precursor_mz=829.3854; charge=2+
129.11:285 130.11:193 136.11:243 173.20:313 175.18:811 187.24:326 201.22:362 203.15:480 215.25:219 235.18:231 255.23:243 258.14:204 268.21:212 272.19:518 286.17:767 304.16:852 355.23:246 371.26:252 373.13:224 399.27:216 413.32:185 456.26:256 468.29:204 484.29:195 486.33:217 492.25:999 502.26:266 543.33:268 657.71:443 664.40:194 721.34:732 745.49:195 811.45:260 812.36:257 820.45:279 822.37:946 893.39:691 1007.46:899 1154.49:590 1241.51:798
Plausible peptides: {"MATLSFNATGGDGYPR": 0.99}
Modified residues: none; Elemental formula: C71H108N20O24S; Monoisotopic mass: 1656.7566 Da; Share of listed intensity explained: 65%; Precursor neutral mass: 1656.756 Da; Stretches of unproven order: M1-A2, G11-D12, G13-Y14, P15-R16
Peaks accounted for: 272.19 = y2, 492.25 = y4, 664.40 = y6, 721.34 = y7, 822.37 = y8, 893.39 = y9, 1007.46 = y10, 1154.49 = y11, 1241.51 = y12, 203.15 = b2, 304.16 = b3, 255.23 = y2-17, 286.17 = b3-18, 399.27 = b4-18, 486.33 = b5-18, 175.18 = y1 or a2, 820.45 = precursor-18(2+), 136.11 = imm Y

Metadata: The sample under study is from Salmonella phage SPN3US. Conditions of this sample: material: cells; medium: M9CA medium with glucose. Proteolysis was carried out with trypsin. Which instrument? Orbitrap Fusion Lumos. Fragment masses are of low resolution, good to about 0.5 m/z.